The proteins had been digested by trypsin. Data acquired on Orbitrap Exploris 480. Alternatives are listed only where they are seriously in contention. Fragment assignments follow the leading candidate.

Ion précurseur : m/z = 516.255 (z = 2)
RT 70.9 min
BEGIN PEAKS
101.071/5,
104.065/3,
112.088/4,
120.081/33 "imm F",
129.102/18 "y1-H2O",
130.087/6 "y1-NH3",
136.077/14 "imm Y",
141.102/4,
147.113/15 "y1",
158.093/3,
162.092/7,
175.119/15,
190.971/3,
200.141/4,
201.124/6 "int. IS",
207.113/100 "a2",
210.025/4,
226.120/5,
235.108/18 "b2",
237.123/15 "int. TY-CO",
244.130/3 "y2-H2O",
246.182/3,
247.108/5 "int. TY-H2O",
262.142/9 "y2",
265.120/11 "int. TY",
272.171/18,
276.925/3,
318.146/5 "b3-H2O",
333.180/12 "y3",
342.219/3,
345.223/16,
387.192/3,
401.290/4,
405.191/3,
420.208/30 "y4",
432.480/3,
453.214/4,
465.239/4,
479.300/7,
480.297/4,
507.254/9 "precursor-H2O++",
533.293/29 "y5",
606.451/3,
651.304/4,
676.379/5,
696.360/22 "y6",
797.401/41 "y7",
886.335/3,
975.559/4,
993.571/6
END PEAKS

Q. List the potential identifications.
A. SFTYISADK 99%